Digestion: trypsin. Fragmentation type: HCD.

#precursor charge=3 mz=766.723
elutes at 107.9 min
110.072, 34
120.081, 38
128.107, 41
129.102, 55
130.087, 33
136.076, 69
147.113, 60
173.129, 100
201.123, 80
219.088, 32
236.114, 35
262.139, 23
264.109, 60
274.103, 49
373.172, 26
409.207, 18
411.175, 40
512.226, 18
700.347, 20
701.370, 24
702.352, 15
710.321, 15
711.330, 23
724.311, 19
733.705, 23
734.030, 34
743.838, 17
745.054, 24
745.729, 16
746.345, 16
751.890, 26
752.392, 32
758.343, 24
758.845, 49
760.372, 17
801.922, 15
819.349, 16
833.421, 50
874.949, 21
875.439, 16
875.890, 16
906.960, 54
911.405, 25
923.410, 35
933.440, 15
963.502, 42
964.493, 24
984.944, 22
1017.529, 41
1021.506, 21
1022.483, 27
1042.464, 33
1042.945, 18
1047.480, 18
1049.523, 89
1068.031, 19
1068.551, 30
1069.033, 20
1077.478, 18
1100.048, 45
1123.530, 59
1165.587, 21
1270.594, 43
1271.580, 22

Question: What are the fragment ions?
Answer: y1+ +K (147.113), y8+ (963.502), y12++ (701.370), y13++ +T (751.890), y14++ +Y (833.421), y15++ +F (906.960), y18++ +GDL (1049.523), y19++ +T (1100.048), y19+++ (733.705), b2+ +VT (201.123), b4+ +GD (373.172), y1-H2O+ (129.102), y1-NH3+ (130.087), y18-CH4SO++ (1017.529), a2+ (173.129), internal TGD (274.103), imm(H) (110.072), imm(F) (120.081), imm(Y) (136.076), y13++ iso1 (752.392)

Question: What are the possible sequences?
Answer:
- VTGDLFYTHVTTM[Oxidation]GQRLSQK (very strong, 99%)